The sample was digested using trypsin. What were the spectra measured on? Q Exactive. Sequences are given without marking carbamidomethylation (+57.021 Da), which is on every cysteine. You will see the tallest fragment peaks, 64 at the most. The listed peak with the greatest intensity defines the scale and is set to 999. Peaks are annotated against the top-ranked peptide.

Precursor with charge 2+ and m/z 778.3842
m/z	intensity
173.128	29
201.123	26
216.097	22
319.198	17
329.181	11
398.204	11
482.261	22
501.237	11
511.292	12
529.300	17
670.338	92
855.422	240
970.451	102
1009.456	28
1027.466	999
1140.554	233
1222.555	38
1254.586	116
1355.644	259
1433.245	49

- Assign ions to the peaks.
  y3 (319.198) | y4 (482.261) | y6 (670.338) | y8 (855.422) | y9 (970.451) | y10 (1027.466) | y11 (1140.554) | y12 (1254.586) | y13 (1355.644) | b2 (201.123) | b5 (529.300) | y10-18 (1009.456) | b4-18 (398.204) | b5-18 (511.292) | a2 (173.128) | int TN (216.097) | int TNL (329.181)

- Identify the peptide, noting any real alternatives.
  TVTNLGDGQSTYTAK [near certain, 99%]

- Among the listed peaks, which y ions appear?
  y3, y4, y6, y8, y9, y10, y11, y12 and y13.

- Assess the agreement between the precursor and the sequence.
  The error is +0.8 ppm relative to the theoretical m/z of 778.3836.